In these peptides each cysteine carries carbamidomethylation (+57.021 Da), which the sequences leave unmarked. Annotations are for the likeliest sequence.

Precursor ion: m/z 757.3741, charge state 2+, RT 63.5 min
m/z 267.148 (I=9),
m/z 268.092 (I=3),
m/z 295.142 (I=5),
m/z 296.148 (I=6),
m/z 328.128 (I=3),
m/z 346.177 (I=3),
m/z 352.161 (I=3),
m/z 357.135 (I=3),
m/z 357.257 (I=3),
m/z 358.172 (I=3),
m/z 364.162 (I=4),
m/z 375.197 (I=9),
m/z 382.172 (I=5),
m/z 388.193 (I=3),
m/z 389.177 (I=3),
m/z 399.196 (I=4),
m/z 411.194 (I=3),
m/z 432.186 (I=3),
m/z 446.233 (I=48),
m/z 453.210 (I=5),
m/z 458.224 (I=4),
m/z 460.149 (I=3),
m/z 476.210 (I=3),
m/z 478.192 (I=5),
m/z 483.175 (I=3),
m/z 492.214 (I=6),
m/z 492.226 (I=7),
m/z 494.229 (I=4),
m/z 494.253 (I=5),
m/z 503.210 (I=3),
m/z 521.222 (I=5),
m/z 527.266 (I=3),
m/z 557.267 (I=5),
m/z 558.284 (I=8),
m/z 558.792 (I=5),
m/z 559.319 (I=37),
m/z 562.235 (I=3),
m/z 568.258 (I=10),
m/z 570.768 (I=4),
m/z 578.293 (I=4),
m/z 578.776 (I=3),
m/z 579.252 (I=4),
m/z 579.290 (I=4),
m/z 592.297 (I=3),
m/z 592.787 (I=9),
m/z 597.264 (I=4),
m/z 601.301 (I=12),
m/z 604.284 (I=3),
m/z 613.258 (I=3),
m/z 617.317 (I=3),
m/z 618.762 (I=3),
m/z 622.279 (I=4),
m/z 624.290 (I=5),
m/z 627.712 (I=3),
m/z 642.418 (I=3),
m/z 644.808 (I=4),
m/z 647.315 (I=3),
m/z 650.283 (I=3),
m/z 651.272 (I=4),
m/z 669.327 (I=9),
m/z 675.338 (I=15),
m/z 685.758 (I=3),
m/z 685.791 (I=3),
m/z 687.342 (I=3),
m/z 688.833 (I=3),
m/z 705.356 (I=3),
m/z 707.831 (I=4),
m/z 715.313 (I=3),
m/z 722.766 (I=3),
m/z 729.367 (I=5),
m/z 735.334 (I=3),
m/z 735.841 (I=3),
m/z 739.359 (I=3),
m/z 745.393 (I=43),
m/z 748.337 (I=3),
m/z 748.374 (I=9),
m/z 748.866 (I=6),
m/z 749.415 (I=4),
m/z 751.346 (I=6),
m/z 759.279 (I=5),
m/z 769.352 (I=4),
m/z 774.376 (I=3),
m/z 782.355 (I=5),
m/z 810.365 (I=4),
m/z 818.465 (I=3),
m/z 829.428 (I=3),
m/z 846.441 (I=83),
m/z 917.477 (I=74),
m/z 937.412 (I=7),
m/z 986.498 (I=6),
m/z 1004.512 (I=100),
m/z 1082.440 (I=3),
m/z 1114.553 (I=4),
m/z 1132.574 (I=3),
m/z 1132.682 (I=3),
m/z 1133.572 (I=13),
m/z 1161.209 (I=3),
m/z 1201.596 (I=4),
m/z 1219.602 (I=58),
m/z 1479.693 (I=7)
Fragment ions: 1004.512 = y9, 846.441 = y7, 917.477 = y8, 1219.602 = y11, 446.233 = y4, 745.393 = y6, 559.319 = y5, 601.301 = y11-H2O(2+), 375.197 = y3, 748.374 = precursor-H2O(2+), 267.148 = a2, 558.284 = y10-NH3(2+), 492.226 = b4-H2O, 937.412 = b8-H2O, 748.866 = precursor-NH3(2+), 986.498 = y9-H2O, 751.346 = b7-H2O, 295.142 = b2, 382.172 = b3, 494.253 = y9-NH3(2+), 364.162 = b3-H2O, 579.252 = b5-H2O, 1201.596 = y11-H2O, 769.352 = b7, 1114.553 = y10-H2O, 597.264 = b5, 651.272 = b6-NH3, 1132.574 = y10, 650.283 = b6-H2O, 829.428 = y7-NH3, 358.172 = y3-NH3
Best candidate: FFSQSATWLAAER - 70% / FFSQSATWIAAER - 25%

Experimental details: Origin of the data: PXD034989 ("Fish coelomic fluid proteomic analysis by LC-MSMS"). Proteins were cut into peptides with trypsin. MS used: timsTOF Pro.